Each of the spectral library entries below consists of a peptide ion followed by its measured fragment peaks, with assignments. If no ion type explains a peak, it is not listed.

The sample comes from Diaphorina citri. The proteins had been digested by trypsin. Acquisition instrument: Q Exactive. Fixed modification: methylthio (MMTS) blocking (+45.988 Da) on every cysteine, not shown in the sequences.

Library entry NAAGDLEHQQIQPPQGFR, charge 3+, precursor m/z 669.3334
158.092  49 (a2)
169.060  7 (b2-NH3)
175.119  13 (y1)
186.087  40 (b2)
240.098  8 (b3-NH3)
244.092  5 (int AGD)
257.124  14 (b3)
266.125  5 (int HQ)
267.107  5 (int EH)
302.663  7 (y5^2)
351.189  18 (y6^2)
379.207  7 (y3)
507.270  6 (y4)
524.237  5 (b6-H2O)
591.312  5 (y10-NH3^2)
604.318  19 (y5)
684.357  7 (y6-NH3)
701.372  100 (y6)
812.403  11 (y7-NH3)
829.430  21 (y7)
875.437  9 (y15^2)
910.952  16 (y16^2)
911.453  23 (y16^2 13C)
942.518  15 (y8)
1053.558  5 (y9-NH3)
1064.481  5 (b10)
1070.580  17 (y9)
1198.632  13 (y10)
Match probability: 99%

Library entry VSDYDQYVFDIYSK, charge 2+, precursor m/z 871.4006
120.081  19 (immonium F)
129.102  42 (y1-H2O)
130.086  13 (y1-NH3)
136.076  88 (immonium Y)
147.113  36 (y1)
159.112  24 (a2)
187.108  34 (b2)
203.066  18 (int SD)
234.145  61 (y2)
244.092  23 (int DQ)
251.101  44 (int YS)
263.140  12 (int YV)
279.098  25 (int DY)
284.123  44 (b3-H2O)
302.135  61 (b3)
362.170  18 (int VFD)
366.130  15 (int SDY)
376.188  13 (int FDI)
394.128  24 (int DYD)
397.208  100 (y3)
407.155  27 (int YDQ)
481.157  19 (int SDYD)
506.224  14 (int DQYV)
510.294  38 (y4)
525.233  25 (int YVFD)
580.225  18 (b5)
625.319  30 (y5)
708.280  13 (b6)
772.388  79 (y6)
1034.520  86 (y8)
1145.551  32 (y9-NH3)
1162.572  28 (y9)
1277.600  53 (y10)
1440.663  13 (y11)
Match probability: 99%